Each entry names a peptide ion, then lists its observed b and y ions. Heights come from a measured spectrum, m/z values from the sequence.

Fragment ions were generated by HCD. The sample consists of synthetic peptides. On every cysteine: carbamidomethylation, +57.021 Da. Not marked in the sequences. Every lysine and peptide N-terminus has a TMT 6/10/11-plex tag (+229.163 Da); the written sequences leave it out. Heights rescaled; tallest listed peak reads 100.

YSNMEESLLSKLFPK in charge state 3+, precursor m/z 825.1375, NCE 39
376.276  23 [y1]
393.234  19 [b1]
473.328  100 [y2]
480.266  8 [b2]
545.873  8 [y5^2]
589.389  16 [y6^2]
594.308  11 [b3]
620.397  30 [y3]
645.931  8 [y7^2]
702.473  4 [y8^2]
725.349  8 [b4]
733.481  13 [y4]
745.989  8 [y9^2]
810.510  5 [y10^2]
854.392  9 [b5]
870.966  21 [b11^2]
875.032  3 [y11^2]
927.508  19 [b12^2]
940.552  3 [y12^2]
983.434  8 [b6]
997.573  3 [y13^2]
1001.042  16 [b13^2]
1041.089  7 [y14^2]
1070.466  7 [b7]
1090.739  2 [y5]
1177.771  4 [y6]
1183.550  6 [b8]
1290.855  1 [y7]
1296.634  4 [b9]
1383.666  2 [b10]

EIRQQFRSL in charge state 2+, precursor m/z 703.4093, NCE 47
132.102  10 [y1]
219.134  16 [y2]
359.213  100 [b1]
375.235  10 [y3]
378.732  6 [b4^2]
442.761  8 [b5^2]
467.764  27 [y7^2]
472.297  41 [b2]
516.295  4 [b6^2]
522.303  10 [y4]
524.307  11 [y8^2]
594.346  10 [b7^2]
628.398  22 [b3]
637.862  5 [b8^2]
650.362  9 [y5]
756.457  12 [b4]
778.421  13 [y6]
884.515  2 [b5]
934.522  2 [y7]
1031.583  17 [b6]

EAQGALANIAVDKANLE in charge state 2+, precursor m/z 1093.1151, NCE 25
359.213  24 [b1]
430.250  22 [b2]
558.308  32 [b3]
615.330  10 [b4]
658.375  3 [y10^2]
686.367  27 [b5]
799.451  30 [b6]
803.482  70 [y5]
870.488  51 [b7]
906.025  40 [b14^2]
914.012  3 [y16^2]
918.509  23 [y6]
963.046  39 [b15^2]
984.531  15 [b8]
1017.578  14 [y7]
1019.589  100 [b16^2]
1088.615  27 [y8]
1097.615  24 [b9]
1168.652  8 [b10]
1201.699  6 [y9]
1267.721  8 [b11]
1315.742  9 [y10]
1382.748  14 [b12]
1386.779  8 [y11]
1499.863  3 [y12]
1627.922  1 [y14]

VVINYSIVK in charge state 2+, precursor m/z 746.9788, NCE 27
329.239  100 [b1]
376.276  82 [y1]
428.307  90 [b2]
475.344  54 [y2]
541.391  68 [b3]
588.428  18 [y3]
655.434  35 [b4]
675.460  46 [y4]
818.497  32 [b5]
838.524  29 [y5]
905.529  19 [b6]
952.567  60 [y6]
1018.613  22 [b7]
1065.651  45 [y7]
1117.682  30 [b8]
1164.719  46 [y8]

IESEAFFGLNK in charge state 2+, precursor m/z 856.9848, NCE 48
343.254  90 [b1]
376.276  49 [y1]
472.297  90 [b2]
490.319  35 [y2]
559.329  45 [b3]
603.403  10 [y3]
688.371  100 [b4]
759.409  69 [b5]
807.493  11 [y5]
906.477  24 [b6]
954.561  3 [y6]
1053.545  6 [b7]
1110.567  6 [b8]

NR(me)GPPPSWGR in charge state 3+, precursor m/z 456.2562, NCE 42
175.119  100 [y1]
232.140  7 [y2]
257.669  29 [b2^2]
286.179  45 [b3^2]
334.706  26 [b4^2]
344.213  34 [b1]
350.182  13 [y6^2]
383.232  32 [b5^2]
418.220  12 [y3]
431.758  7 [b6^2]
475.274  31 [b7^2]
505.252  25 [y4]
602.305  100 [y5]
699.357  68 [y6]
796.410  27 [y7]
853.432  21 [y8]
949.542  8 [b7]

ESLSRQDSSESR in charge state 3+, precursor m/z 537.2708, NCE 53
175.119  93 [y1]
262.151  100 [y2]
359.213  56 [b1]
391.194  6 [y3]
401.735  9 [b5^2]
446.245  96 [b2]
478.226  14 [y4]
523.277  19 [b7^2]
559.329  38 [b3]
565.258  56 [y5]
646.361  20 [b4]
680.285  11 [y6]
808.343  11 [y7]

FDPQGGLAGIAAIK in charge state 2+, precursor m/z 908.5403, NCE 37
376.276  28 [y1]
377.239  11 [b1]
489.360  12 [y2]
492.266  100 [b2]
560.397  13 [y3]
589.318  2 [b3]
631.434  17 [y4]
662.911  2 [y12^2]
717.377  6 [b4]
744.518  3 [y5]
774.398  3 [b5]
801.540  10 [y6]
831.420  6 [b6]
872.577  8 [y7]
944.504  5 [b7]
985.661  2 [y8]
1015.541  5 [b8]
1042.682  3 [y9]
1072.562  6 [b9]
1099.704  6 [y10]
1185.646  4 [b10]
1256.684  3 [b11]
1324.815  14 [y12]
1327.721  3 [b12]
1439.842  1 [y13]
1440.805  2 [b13]

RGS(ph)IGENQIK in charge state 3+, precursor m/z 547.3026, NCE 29
222.150  4 [b2^2]
305.649  32 [b3^2]
309.213  4 [y3^2]
366.234  5 [y4^2]
376.276  100 [y1]
390.702  34 [b5^2]
455.223  92 [b6^2]
489.360  84 [y2]
512.245  67 [b7^2]
515.808  11 [y7^2]
576.274  78 [b8^2]
617.418  32 [y3]
632.816  31 [b9^2]
731.461  49 [y4]
860.504  12 [y5]
917.525  24 [y6]
1030.609  5 [y7]

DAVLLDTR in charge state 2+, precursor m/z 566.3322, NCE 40
175.119  14 [y1]
276.167  100 [y2]
345.197  13 [b1]
391.194  1 [y3]
416.234  18 [b2]
515.303  28 [b3]
617.362  2 [y5]
628.387  20 [b4]
716.430  1 [y6]
741.471  6 [b5]
787.467  6 [y7]
856.498  21 [b6]

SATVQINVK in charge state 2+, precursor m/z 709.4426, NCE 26
317.202  40 [b1]
376.276  100 [y1]
388.239  45 [b2]
475.344  33 [y2]
489.287  54 [b3]
588.355  75 [b4]
589.387  85 [y3]
702.471  57 [y4]
716.414  70 [b5]
829.498  61 [b6]
830.530  88 [y5]
929.598  34 [y6]
943.541  35 [b7]
1030.646  37 [y7]
1042.609  46 [b8]
1101.683  26 [y8]

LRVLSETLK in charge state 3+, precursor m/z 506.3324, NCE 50
250.181  80 [b2^2]
343.254  52 [b1]
356.258  5 [b4^2]
376.276  100 [y1]
399.774  8 [b5^2]
464.295  16 [b6^2]
489.360  36 [y2]
499.355  16 [b2]
514.819  3 [b7^2]
590.407  19 [y3]
598.424  5 [b3]
711.508  3 [b4]
719.450  5 [y4]
798.540  5 [b5]
806.482  8 [y5]
919.566  3 [y6]
927.582  12 [b6]
1028.630  3 [b7]

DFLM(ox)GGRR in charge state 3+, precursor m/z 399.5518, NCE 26
175.119  30 [y1]
194.624  3 [y3^2]
223.135  18 [y4^2]
296.653  7 [y5^2]
345.197  37 [b1]
353.195  3 [y6^2]
388.242  3 [y3]
426.729  22 [y7^2]
445.263  23 [y4]
492.266  100 [b2]
511.768  14 [b7^2]
592.298  3 [y5]
605.350  66 [b3]
752.385  3 [b4]

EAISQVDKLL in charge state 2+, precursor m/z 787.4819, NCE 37
359.213  47 [b1]
430.250  70 [b2]
543.334  61 [b3]
602.444  93 [y3]
630.366  32 [b4]
665.393  76 [b8^2]
717.471  30 [y4]
721.935  51 [b9^2]
758.425  35 [b5]
816.539  22 [y5]
857.493  34 [b6]
944.598  17 [y6]
972.520  100 [b7]
1031.630  88 [y7]
1144.714  28 [y8]
1215.751  36 [y9]